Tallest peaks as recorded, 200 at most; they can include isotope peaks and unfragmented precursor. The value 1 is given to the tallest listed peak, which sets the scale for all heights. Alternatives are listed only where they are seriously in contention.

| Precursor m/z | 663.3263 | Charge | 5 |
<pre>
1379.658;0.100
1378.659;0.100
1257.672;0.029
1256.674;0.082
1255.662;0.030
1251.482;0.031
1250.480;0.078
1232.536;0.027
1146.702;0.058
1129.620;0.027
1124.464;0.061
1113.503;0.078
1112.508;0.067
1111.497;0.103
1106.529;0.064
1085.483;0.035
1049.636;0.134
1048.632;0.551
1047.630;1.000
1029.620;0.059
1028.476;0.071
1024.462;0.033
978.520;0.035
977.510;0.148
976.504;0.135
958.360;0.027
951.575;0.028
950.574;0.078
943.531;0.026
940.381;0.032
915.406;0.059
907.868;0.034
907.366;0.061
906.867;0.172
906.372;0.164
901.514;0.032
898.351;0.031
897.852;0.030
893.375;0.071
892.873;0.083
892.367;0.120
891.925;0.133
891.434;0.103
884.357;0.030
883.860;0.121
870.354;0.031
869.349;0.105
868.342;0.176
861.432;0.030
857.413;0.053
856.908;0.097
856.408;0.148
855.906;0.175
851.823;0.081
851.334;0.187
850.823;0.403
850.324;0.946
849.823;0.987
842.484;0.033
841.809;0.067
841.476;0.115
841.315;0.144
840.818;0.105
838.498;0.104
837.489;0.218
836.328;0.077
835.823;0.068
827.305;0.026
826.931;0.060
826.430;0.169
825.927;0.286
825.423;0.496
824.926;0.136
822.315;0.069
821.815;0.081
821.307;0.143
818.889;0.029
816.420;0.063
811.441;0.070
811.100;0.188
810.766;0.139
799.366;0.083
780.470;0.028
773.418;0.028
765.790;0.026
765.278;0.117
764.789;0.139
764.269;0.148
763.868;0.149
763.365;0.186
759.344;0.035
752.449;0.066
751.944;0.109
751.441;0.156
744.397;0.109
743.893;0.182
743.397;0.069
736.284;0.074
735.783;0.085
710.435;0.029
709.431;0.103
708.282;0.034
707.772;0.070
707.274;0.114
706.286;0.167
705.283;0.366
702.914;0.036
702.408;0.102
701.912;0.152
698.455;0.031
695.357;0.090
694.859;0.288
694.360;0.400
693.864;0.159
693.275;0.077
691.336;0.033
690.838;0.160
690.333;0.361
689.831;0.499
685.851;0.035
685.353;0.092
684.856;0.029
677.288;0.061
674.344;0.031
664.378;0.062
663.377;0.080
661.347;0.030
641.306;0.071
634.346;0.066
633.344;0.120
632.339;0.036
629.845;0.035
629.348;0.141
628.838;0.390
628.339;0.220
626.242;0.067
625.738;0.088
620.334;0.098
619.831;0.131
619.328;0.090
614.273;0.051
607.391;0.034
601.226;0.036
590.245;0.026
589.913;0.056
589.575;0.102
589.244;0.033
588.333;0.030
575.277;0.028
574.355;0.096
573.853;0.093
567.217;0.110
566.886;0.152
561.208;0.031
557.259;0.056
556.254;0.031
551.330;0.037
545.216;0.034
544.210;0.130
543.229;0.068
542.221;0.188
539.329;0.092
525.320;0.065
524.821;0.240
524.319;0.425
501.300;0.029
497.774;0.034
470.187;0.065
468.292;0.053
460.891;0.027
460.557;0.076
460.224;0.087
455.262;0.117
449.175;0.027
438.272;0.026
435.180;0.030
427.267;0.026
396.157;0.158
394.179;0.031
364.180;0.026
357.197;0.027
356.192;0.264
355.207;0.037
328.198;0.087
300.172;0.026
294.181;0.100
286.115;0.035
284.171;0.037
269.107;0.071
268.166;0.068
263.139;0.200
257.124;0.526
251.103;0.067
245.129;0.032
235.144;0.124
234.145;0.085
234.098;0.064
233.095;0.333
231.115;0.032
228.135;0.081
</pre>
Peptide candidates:
1. GGSMHMYGHEYYGGNGIVGAQVPLGAGIALAHK (almost certain)
Modifications: none | Monoisotopic mass: 3311.5968 Da | Precursor mass error: -0.5 ppm | Bond coverage: 21 of 32 | Source protein: Pyruvate dehydrogenase E1 component subunit alpha (NEMVEDRAFT_v1g233533, A7SRY1) | Residues: 153-185 | Order not fixed by the main ion series: G1-H5, Y7-G8, G14-G16, G19-Q21, G27-I28, H32-K33
Interpreted peaks: 228.135 internal VGA, 257.124 internal GAQ, 268.166 internal PLG, 284.171 y2, 286.115 internal GGNG, 355.207 y3, 356.192 internal VGAQ, 357.197 internal VGAQ isotope, 438.272 internal QVPL, 468.292 y4, 470.187 b5, 501.300 y16^3, 524.319 y11^2, 524.821 y11^2 isotope, 525.320 y11^2 2nd isotope, 539.329 y5, 544.210 b10^2, 566.886 b16^3, 567.217 b16^3 isotope, 573.853 y12^2, 574.355 y12^2 isotope, 601.226 b6, 625.738 b11^2, 626.242 b11^2 isotope, 701.912 y15^2, 702.408 y15^2 isotope, 702.914 y15^2 2nd isotope, 707.274 b12^2, 707.772 b12^2 isotope, 709.431 y7, 710.435 y7 isotope, 735.783 b13^2, 736.284 b13^2 isotope, 751.441 y16^2, 751.944 y16^2 isotope, 752.449 y16^2 2nd isotope, 780.470 y8, 821.307 b8, 822.315 b8 isotope, 837.489 y9, 838.498 y9 isotope, 840.818 b16-H2O^2, 841.315 b16-NH3^2, 849.823 b16^2, 850.324 b16^2 isotope, 850.823 b16^2 2nd isotope, 897.852 b17-NH3^2, 898.351 b17-NH3^2 isotope, 906.372 b17^2, 906.867 b17^2 isotope, 907.366 b17^2 2nd isotope, 907.868 b17^2 3rd isotope, 950.574 y10, 951.575 y10 isotope, 958.360 b9, 1047.630 y11, 1048.632 y11 isotope, 1049.636 y11 2nd isotope, 1146.702 y12, 1250.480 b11, 1251.482 b11 isotope, 1378.659 b28-H2O^2

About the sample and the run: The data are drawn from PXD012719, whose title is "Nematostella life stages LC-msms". The sample material stems from Nematostella vectensis. Protein cleavage by trypsin. Instrument: Q Exactive (fragmentation by HCD).